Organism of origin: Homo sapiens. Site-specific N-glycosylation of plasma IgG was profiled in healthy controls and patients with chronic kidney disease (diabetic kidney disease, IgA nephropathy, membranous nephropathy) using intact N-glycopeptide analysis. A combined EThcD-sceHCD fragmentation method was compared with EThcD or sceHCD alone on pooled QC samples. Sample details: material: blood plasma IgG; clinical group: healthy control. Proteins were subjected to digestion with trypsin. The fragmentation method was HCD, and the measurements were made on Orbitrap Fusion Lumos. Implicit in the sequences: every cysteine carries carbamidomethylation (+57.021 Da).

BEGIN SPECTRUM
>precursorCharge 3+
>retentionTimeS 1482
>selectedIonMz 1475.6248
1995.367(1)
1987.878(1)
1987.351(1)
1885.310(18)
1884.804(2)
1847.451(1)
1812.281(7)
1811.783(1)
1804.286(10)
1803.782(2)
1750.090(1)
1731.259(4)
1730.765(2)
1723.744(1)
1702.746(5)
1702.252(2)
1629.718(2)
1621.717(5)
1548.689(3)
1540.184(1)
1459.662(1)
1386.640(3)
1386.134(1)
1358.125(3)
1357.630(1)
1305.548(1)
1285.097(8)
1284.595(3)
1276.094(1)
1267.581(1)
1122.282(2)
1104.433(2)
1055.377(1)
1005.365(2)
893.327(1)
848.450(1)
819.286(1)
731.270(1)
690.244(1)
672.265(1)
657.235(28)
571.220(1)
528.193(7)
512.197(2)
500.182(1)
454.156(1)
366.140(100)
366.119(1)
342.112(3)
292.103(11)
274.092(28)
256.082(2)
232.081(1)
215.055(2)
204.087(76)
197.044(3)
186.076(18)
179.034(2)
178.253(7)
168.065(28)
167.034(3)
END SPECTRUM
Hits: {"STGKPTLYN(HexNAc4Hex5Fuc1NeuAc1)VSLVMSDTAGTCY": "90%"}
PTMs: an N-glycan of composition HexNAc4Hex5Fuc1NeuAc1 on N9
Mass error: +4.5 ppm
Share of listed intensity explained: 76%
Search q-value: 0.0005
Taxon: Homo sapiens
Neutral mass: 4423.853 Da
Order taken from the database: S1-Y8, N9-L12, M14-D16, G19-T20, C21-Y22
Peaks accounted for:
| m/z | ion |
|---|---|
| 168.065 | HexNAc-2H2O oxonium |
| 186.076 | HexNAc-H2O oxonium |
| 204.087 | HexNAc oxonium |
| 274.092 | NeuAc-H2O oxonium |
| 292.103 | NeuAc oxonium |
| 342.112 | y2 |
| 366.140 | HexHexNAc oxonium |
| 500.182 | y4 |
| 512.197 | HexHexNAcFuc oxonium |
| 528.193 | Hex2HexNAc oxonium |
| 571.220 | y5 |
| 657.235 | HexHexNAcNeuAc oxonium |
| 672.265 | y6 |
| 848.450 | b8 |
| 1005.365 | y9 |
| 1104.433 | y10 |
| 1284.595 | Y1++ |
| 1285.097 | Y1++ 13C |
| 1357.630 | Y1+Fuc++ |
| 1358.125 | Y1+Fuc++ 13C |
| 1386.134 | Y2++ |
| 1386.640 | Y2++ 13C |